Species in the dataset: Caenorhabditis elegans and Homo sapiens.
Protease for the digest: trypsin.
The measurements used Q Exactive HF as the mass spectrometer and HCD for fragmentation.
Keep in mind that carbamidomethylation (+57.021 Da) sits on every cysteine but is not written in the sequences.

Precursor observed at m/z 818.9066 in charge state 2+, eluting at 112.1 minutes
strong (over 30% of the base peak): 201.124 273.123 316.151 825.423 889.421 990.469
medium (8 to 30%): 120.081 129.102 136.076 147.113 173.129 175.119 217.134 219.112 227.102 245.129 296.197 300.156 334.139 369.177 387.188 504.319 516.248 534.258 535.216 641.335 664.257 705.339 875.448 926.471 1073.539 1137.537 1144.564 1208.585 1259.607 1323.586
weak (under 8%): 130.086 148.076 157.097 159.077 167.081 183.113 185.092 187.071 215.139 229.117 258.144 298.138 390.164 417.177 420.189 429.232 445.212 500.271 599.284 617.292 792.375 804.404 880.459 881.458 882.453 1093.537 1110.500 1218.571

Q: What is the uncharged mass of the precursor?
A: Using (m/z − 1.00728) × 2, the mass is 1635.799 Da.

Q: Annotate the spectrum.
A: 175.119 = y1 +R, 705.339 = y6, 792.375 = y7 +S, 889.421 = y8 +P, 445.212 = y8^2, 990.469 = y9 +T, 1137.537 = y10 +F, 1208.585 = y11 +A, 1323.586 = y12 +D, 201.124 = b2 +IS, 429.232 = b4 +LD, 500.271 = b5 +A, 641.335 = y6-CH4SO, 825.423 = y8-CH4SO, 926.471 = y9-CH4SO, 1073.539 = y10-CH4SO, 1259.607 = y12-CH4SO, 183.113 = b2-H2O, 296.197 = b3-H2O, 173.129 = a2, 298.138 = int SLD-H2O, 300.156 = int LDA, 316.151 = int SLD, 334.139 = int DAF, 387.188 = int SLDA, 120.081 = F immonium

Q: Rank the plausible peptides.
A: ISLDAFTPSPGM(+15.99)QTR [99%]